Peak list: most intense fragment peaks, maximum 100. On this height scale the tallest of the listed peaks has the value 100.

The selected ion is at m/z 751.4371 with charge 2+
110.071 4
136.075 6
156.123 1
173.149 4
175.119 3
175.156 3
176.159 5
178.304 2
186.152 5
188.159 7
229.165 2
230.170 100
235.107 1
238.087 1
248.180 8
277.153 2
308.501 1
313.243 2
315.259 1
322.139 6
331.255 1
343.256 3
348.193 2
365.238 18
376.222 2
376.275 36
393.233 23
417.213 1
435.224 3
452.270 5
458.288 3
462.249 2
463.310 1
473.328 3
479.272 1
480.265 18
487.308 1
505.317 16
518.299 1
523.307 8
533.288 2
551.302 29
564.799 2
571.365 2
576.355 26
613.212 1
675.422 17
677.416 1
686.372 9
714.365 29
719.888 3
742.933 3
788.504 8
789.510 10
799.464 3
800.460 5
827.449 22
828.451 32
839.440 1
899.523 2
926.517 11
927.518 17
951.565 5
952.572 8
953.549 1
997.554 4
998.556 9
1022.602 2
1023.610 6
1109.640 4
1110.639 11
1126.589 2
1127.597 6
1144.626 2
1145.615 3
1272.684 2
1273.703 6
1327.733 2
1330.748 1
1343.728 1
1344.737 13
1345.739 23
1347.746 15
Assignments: y1 +K(tmt) at 376.275; y2 +E at 505.317; y3 +A at 576.355; y4 +V at 675.422; y5 +L at 788.504; y6 +Y at 951.565; y7 +A at 1022.602; y8 +S at 1109.640; b1 +(tmt)-Y at 393.233; b2 +S at 480.265; b3 +A at 551.302; b4 +Y at 714.365; b5 +L at 827.449; b6 +V at 926.517; b7 +A at 997.554; b8 +E at 1126.589; y2-H2O at 487.308; b3-H2O at 533.288; a1 at 365.238; a2 at 452.270; a3 at 523.307; a4 at 686.372; int AY at 235.107; int YL at 277.153; int SAY at 322.139; int AYL at 348.193; int YLV at 376.222; int SAYL at 435.224; immonium Y at 136.075; cleaved tag at 230.170
Candidates, best first:
1. (tmt)-YSAYLVAEK(tmt) (99%)
Modified residues: a TMT 6/10/11-plex tag on the N-terminus and a TMT 6/10/11-plex tag on K9 | Formula: C65[13C]8H114N12[15N]2O19 | Calculated mass: 1500.8594 Da | Precursor mass error: +0.2 ppm | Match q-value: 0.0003 | Peptide ends: one end was not made by the enzyme | Residues the ladder does not order: none

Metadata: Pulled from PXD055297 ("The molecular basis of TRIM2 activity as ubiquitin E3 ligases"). Species listed for the study: Homo sapiens and Mus musculus. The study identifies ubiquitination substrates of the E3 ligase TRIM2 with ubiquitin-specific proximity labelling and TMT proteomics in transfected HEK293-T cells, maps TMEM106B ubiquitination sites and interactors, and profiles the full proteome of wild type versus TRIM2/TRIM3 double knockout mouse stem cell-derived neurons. Recorded for this sample: method: TMT isobaric labelling, high pH reversed-phase fractionation, nanoLC-MS/MS DDA; fraction: fraction 3. The peptides come from proteins digested with trypsin. Fragmentation technique: HCD.